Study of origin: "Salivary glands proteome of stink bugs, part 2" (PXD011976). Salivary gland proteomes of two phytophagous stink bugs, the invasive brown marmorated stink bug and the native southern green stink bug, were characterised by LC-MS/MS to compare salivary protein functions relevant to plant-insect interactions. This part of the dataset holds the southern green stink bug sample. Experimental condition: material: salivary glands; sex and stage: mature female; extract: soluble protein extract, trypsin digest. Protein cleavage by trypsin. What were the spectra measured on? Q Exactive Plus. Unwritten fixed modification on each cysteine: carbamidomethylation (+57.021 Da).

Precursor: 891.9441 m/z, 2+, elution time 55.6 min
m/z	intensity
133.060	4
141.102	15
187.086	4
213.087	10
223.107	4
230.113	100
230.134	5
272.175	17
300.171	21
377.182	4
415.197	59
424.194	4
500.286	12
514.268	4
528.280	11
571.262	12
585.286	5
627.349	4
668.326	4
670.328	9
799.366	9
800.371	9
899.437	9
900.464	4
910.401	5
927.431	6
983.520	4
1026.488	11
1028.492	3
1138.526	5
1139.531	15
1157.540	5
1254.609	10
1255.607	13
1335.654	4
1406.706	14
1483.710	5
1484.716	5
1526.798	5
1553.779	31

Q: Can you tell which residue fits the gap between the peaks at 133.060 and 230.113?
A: Subtraction gives 97.053, which matches the residue mass of proline (P) (97.053).

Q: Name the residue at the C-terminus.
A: Asparagine, i.e. N.

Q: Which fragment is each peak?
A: y(1) (133.060); y(2)-NH3 (213.087); y(2) (230.113); a(2) (272.175); b(2) (300.171); y(3) (377.182); b(3) (415.197); int SQHA (424.194); a(4) (500.286); int WDIV (514.268); b(4) (528.280); y(5) (585.286); b(5) (627.349); b(11)++ (668.326); y(7) (800.371); y(8) (899.437); b(8) (983.520); y(9) (1028.492); y(10)-H2O (1138.526); y(10)-NH3 (1139.531); y(11) (1255.607); b(11) (1335.654); b(12) (1406.706); y(13) (1483.710); y(13) isotope (1484.716); b(13) (1553.779)

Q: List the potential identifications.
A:
#1 LWDIVQEVSQHAFPN - 0.99

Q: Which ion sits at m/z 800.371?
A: It is y(7) at m/z 800.371: the last 7 residues (SQHAFPN), charge 1+.

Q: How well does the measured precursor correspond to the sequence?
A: The m/z should be 891.9441 in theory, so the error is 0.0 ppm.

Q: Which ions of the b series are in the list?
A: b2, b3, b4, b5, b8, b11, b12 and b13.

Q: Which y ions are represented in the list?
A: y1, y2, y3, y5, y7, y8, y9, y11 and y13.